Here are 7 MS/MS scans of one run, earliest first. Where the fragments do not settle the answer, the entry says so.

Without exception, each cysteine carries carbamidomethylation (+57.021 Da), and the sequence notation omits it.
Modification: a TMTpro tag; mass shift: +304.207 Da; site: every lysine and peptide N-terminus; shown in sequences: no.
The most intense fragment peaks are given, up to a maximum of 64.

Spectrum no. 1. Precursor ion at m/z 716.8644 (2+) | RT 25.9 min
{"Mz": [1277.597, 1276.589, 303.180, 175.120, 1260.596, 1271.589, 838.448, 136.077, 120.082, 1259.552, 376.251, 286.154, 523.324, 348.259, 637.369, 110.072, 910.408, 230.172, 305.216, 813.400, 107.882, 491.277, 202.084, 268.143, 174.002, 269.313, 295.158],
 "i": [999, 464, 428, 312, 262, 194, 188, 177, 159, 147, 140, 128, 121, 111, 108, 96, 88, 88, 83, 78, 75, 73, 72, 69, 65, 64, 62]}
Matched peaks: 175.120 (y1 +R); 303.180 (y2 +Q); 910.408 (y7); 376.251 (b1 +A); 523.324 (b2 +F); 637.369 (b3 +N); 838.448 (b5 +SN); 286.154 (y2-NH3); 348.259 (a1); 202.084 (int(NS)); 120.082 (imm F); 136.077 (imm Y); 305.216 (whole tag)
Sequence: AFNSNYEQR
Assignment confidence: 0.99
Chemical formula: C56[13C]7H94N16[15N]2O20; Source protein: Brefeldin A-inhibited guanine nucleotide-exchange protein 2 (Arfgef2, A2A5R2); Observed mass: 1431.714 Da; Order taken from the database: S4-N5, Y6-E7

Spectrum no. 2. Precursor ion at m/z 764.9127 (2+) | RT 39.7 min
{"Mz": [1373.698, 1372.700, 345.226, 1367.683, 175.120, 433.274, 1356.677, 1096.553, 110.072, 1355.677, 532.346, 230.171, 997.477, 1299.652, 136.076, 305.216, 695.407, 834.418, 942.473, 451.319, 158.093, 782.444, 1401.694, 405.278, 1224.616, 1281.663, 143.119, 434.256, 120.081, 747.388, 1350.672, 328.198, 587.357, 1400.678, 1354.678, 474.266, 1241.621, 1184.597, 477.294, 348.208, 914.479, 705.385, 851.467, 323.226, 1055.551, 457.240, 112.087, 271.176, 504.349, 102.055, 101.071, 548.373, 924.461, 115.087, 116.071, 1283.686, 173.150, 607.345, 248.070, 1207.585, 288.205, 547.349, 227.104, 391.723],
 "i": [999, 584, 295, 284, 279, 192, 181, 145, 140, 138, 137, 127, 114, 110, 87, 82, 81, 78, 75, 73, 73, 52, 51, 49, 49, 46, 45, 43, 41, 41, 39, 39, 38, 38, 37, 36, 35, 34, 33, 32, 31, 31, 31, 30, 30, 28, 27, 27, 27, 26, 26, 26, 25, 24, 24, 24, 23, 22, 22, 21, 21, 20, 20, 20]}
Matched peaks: 175.120 (y1 +R); 288.205 (y2 +L); 345.226 (y3 +G); 474.266 (y4 +E); 587.357 (y5 +L); 747.388 (y6 +C); 834.418 (y7 +S); 997.477 (y8 +Y); 1096.553 (y9 +V); 433.274 (b1 +Q); 532.346 (b2 +V); 695.407 (b3 +Y); 782.444 (b4 +S); 942.473 (b5 +C); 1055.551 (b6 +L); 1184.597 (b7 +E); 1241.621 (b8 +G); 158.093 (y1-NH3); 271.176 (y2-NH3); 328.198 (y3-NH3); 457.240 (y4-NH3); 924.461 (b5-H2O); 405.278 (a1); 504.349 (a2); 914.479 (a5); 101.071 (imm Q); 102.055 (imm E); 112.087 (imm R-NH3); 136.076 (imm Y); 305.216 (whole tag)
Sequence: QVYSCLEGLR
Assignment confidence: 0.99
Chemical formula: C60[13C]7H110N16[15N]2O20S; Source protein: Mitochondrial potassium channel (Ccdc51, Q3URS9); Observed mass: 1527.811 Da; Order taken from the database: none

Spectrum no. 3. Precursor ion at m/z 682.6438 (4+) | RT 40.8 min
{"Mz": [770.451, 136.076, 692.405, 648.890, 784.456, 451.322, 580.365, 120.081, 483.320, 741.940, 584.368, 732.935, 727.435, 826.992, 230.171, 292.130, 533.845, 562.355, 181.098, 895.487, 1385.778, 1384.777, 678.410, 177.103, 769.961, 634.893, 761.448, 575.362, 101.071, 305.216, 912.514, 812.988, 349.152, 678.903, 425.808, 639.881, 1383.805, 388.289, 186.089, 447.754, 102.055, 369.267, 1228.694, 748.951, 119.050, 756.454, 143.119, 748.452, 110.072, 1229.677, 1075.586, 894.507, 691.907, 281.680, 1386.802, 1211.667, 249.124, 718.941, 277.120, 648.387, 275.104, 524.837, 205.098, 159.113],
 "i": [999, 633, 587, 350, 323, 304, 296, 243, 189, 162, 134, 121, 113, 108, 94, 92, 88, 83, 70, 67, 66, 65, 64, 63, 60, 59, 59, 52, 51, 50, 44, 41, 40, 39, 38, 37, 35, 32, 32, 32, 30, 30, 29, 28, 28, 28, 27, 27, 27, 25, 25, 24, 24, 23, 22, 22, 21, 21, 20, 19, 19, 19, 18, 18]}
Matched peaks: 451.322 (y1 +K); 580.365 (y2 +E); 727.435 (y3 +F); 784.456 (y4 +G); 912.514 (y5 +Q); 1075.586 (y6 +Y); 369.267 (b1++ +K); 425.808 (b2++ +L); 483.320 (b3++ +D); 533.845 (b4++ +T); 584.368 (b5++ +T); 648.890 (b6++ +E); 1383.805 (b7 +S); 692.405 (b7++); 741.940 (b8++ +V); 770.451 (b9++ +G); 826.992 (b10++ +I); 562.355 (y2-H2O); 281.680 (y2-H2O++); 894.507 (y5-H2O); 895.487 (y5-NH3); 447.754 (y5-H2O++); 524.837 (b4-H2O++); 575.362 (b5-H2O++); 639.881 (b6-H2O++); 732.935 (b8-H2O++); 761.448 (b9-H2O++); 177.103 (int(GF-CO)); 186.089 (int(QG)); 205.098 (int(GF)); 249.124 (int(FE-CO)); 277.120 (int(FE)); 292.130 (int(YQ)); 349.152 (int(YQG)); 101.071 (imm Q); 102.055 (imm E); 120.081 (imm F); 136.076 (imm Y); 305.216 (whole tag)
Sequence: KLDTTESVGIYQGFEK
Assignment confidence: 0.99
Chemical formula: C105[13C]21H202N22[15N]6O37; Source protein: Protein kinase C delta type (Prkcd, P28867); Observed mass: 2726.546 Da; Order taken from the database: none

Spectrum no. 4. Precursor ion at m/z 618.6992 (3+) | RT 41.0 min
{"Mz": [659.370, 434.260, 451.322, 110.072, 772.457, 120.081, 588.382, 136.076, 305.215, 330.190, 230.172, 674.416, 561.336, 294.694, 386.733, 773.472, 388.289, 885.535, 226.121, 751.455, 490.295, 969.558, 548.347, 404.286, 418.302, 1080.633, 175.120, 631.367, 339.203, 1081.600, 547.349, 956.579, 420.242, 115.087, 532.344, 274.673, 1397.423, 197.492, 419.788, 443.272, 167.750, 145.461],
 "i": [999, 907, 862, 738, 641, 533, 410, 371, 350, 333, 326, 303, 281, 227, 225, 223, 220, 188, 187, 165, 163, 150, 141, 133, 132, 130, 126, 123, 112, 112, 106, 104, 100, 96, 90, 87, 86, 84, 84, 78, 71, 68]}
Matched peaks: 451.322 (y1 +K); 588.382 (y2 +H); 294.694 (y2++); 751.455 (y3 +Y); 969.558 (y5 +AF); 434.260 (b1 +E); 659.370 (b3 +PQ); 772.457 (b4 +L); 885.535 (b5 +I); 956.579 (b6 +A); 226.121 (int(PQ)); 339.203 (int(PQL)); 110.072 (imm H); 120.081 (imm F); 136.076 (imm Y); 305.215 (whole tag)
Sequence: EPQLIAFYHK
Assignment confidence: 0.99
Chemical formula: C76[13C]14H138N16[15N]4O21; Source protein: Sodium/hydrogen exchanger 1 (Slc9a1, Q61165); Observed mass: 1853.076 Da; Order taken from the database: P2-Q3

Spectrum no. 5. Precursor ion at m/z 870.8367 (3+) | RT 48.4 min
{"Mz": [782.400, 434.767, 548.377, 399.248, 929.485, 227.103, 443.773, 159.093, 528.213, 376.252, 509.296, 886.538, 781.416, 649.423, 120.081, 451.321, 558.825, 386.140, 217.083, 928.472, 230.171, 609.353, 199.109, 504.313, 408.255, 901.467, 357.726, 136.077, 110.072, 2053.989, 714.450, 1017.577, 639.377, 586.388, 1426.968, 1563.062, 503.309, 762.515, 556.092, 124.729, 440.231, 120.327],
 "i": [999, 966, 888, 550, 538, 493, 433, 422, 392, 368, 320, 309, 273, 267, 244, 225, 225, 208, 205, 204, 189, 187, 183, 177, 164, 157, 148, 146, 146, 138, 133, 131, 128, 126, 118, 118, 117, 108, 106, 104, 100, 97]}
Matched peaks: 451.321 (y1 +K); 548.377 (y2 +P); 649.423 (y3 +T); 762.515 (y4 +L); 376.252 (b1 +A); 586.388 (b3 +PL); 714.450 (b4 +Q); 886.538 (b6 +TA); 1017.577 (b7 +M); 609.353 (y9-H2O++)
Sequence: APLQTAMVTSAVSSAELTPK
Assignment confidence: 0.90
Chemical formula: C102[13C]14H198N24[15N]4O36S; Observed mass: 2609.488 Da; Order taken from the database: P2-L3, T5-A6, V8-E16

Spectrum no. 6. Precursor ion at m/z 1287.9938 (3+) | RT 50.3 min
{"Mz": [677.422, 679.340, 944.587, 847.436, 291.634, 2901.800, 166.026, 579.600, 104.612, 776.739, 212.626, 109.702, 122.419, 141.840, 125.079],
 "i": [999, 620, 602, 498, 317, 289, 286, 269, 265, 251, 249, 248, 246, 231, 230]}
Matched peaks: 677.422 (y3 +PEK); 944.587 (y6 +PGL); 679.340 (b4); 847.436 (b6 +PA)
Sequence: AMGDPAPIFLSDGTAAAQCPMGASAPQPGLPEK
Assignment confidence: 0.60
Observed mass: 3860.960 Da

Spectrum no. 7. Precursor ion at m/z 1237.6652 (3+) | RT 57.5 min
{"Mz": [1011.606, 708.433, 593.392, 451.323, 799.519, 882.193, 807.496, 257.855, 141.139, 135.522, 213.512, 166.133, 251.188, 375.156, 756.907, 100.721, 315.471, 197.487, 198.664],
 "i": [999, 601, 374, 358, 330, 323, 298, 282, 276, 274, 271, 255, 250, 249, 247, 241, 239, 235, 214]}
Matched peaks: 451.323 (y1 +K); 593.392 (y3 +AA); 708.433 (y4 +D); 807.496 (y5 +V); 799.519 (b4); 1011.606 (b6 +PD)
Sequence: RQPIPDPGLMPLPDAASDLDWSNLVDAAK
Assignment confidence: 0.60
Observed mass: 3709.974 Da

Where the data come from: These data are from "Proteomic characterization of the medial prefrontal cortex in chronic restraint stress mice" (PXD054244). Organism(s): Mus musculus. Chronic restraint stress was used to model depression in mice, and proteins of the medial prefrontal cortex were compared between stressed and control mice by TMT-labelled quantitative proteomics. Differential proteins were analysed for functional enrichment, pointing to synaptic function, autophagy and Wnt2b/beta-catenin signalling. Sample details: material: medial prefrontal cortex. The peptides result from digestion with trypsin. Acquisition was done on Orbitrap Fusion Lumos.